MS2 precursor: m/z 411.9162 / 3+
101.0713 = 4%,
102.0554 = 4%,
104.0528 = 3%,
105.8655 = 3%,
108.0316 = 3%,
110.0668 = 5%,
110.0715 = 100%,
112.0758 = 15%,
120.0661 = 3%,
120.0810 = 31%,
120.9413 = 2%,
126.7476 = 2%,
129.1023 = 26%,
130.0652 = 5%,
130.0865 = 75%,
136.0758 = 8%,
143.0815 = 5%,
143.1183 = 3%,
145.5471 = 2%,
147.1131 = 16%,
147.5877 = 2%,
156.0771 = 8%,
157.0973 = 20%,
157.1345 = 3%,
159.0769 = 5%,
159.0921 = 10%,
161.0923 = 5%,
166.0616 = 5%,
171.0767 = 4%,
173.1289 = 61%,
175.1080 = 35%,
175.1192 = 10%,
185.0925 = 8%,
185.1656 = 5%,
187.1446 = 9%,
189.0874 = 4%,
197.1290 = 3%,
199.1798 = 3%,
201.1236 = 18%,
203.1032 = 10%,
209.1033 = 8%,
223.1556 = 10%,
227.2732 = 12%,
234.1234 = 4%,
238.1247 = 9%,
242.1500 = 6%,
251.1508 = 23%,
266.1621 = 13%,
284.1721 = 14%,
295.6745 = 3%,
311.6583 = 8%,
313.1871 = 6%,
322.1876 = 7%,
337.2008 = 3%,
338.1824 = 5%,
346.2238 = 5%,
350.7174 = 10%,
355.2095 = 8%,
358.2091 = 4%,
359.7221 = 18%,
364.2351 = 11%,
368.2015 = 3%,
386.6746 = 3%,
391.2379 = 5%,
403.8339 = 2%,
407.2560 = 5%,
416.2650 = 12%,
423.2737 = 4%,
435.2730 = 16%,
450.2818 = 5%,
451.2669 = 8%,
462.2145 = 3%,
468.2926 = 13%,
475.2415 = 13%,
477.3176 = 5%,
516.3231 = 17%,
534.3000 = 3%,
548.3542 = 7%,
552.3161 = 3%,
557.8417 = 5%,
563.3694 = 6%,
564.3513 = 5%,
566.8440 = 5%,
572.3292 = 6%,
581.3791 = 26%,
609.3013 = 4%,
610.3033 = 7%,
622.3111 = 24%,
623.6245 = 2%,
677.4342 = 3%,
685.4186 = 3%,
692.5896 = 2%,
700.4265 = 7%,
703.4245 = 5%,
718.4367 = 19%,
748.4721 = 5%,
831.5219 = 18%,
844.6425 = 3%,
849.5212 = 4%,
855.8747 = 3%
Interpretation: TTSILHLLAHK (confidence 0.99)
Precursor mass error: +2.2 ppm; Matched intensity: 62%; Cleavages seen: 9 of 10; Measured neutral mass: 1232.727 Da; Order not shown by the fragments: S3-I4
Marked peaks: 110.0715 [immonium H], 129.1023 [y1-H2O+], 130.0865 [y1-NH3+], 147.1131 [y1+], 161.0923 [int. TS-CO], 171.0767 [int. TS-H2O], 173.1289 [int. SI-CO], 175.1080 [a2+], 185.0925 [b2-H2O+], 189.0874 [int. TS], 201.1236 [int. SI], 203.1032 [b2+], 209.1033 [int. AH], 223.1556 [int. LH-CO], 251.1508 [int. LH], 266.1621 [y2-H2O+], 284.1721 [y2+], 322.1876 [int. LAH], 337.2008 [y3-H2O+], 338.1824 [y3-NH3+], 355.2095 [y3+], 359.7221 [y6++], 364.2351 [int. ILH], 416.2650 [y7++], 435.2730 [int. HLLA], 450.2818 [y4-H2O+], 451.2669 [y4-NH3+], 468.2926 [y4+], 477.3176 [int. ILHL], 516.3231 [y9++], 557.8417 [y10-H2O++], 564.3513 [y5-NH3+], 566.8440 [y10++], 581.3791 [y5+], 718.4367 [y6+], 831.5219 [y7+]

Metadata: Cleavage enzyme: trypsin. Fragmented by HCD.